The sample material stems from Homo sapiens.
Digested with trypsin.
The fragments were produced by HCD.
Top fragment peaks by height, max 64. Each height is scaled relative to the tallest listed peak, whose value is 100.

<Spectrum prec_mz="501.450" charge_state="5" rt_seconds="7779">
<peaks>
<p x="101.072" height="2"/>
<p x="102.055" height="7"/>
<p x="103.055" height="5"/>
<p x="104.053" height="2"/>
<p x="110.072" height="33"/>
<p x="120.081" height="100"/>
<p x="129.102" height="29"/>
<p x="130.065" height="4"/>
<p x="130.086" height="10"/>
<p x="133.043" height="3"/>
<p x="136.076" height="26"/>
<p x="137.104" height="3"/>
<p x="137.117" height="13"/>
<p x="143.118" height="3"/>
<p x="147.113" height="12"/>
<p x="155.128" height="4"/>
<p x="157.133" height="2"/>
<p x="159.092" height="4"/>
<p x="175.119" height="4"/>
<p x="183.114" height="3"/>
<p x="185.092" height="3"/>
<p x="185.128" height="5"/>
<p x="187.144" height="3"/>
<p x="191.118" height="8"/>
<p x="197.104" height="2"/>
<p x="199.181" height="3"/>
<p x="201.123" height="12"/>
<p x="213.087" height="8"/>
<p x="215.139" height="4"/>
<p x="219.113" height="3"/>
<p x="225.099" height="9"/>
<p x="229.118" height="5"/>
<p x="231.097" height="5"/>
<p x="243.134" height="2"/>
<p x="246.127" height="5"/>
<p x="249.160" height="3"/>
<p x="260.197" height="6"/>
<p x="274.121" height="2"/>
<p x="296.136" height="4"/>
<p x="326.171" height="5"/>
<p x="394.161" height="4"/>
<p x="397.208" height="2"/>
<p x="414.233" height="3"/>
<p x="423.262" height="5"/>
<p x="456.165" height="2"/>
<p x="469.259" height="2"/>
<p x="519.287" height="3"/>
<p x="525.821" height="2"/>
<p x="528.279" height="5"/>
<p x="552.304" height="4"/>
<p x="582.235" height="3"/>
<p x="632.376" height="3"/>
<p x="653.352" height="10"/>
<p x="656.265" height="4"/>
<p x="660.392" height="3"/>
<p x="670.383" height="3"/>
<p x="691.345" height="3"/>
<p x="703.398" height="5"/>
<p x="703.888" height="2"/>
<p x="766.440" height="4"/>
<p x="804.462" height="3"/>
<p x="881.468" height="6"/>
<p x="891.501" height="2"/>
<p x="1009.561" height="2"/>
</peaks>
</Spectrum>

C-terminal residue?
The residue is lysine (K).

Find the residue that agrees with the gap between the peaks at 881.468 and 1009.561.
The peaks are 128.093 apart, matching lysine (K) with residue mass 128.095.

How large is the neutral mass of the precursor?
2502.214 Da, from (m/z − 1.00728) × 5.

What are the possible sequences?
FASHC(+57.02)LMNHPDLAKDLTEYLK
Est. probability: 99%

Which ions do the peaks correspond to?
- 102.055: immonium E
- 104.053: immonium M
- 110.072: immonium H
- 120.081: immonium F
- 129.102: y1-H2O
- 130.086: y1-NH3
- 133.043: immonium C(cam)
- 136.076: immonium Y
- 147.113: y1
- 157.133: LA-CO internal
- 185.092: PD-CO internal
- 185.128: LA internal
- 187.144: LT-CO internal
- 191.118: a2
- 197.104: SH-CO internal
- 201.123: DL-CO internal
- 213.087: PD internal
- 215.139: LT internal
- 219.113: b2
- 225.099: SH internal
- 229.118: DL internal
- 231.097: TE internal
- 246.127: C(+57.02)L-CO internal
- 260.197: y2
- 274.121: C(+57.02)L internal
- 296.136: ASH internal
- 326.171: PDL internal
- 394.161: TEY internal
- 397.208: PDLA internal
- 423.262: y3
- 456.165: ASHC(+57.02) internal
- 469.259: y12^3
- 552.304: y4
- 653.352: y5
- 766.440: y6
- 881.468: y7
- 1009.561: y8

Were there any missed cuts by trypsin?
missed=1; after K14.

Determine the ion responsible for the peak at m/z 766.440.
The peak at m/z 766.440 belongs to y6, i.e. the last 6 residues (LTEYLK), charge 1+.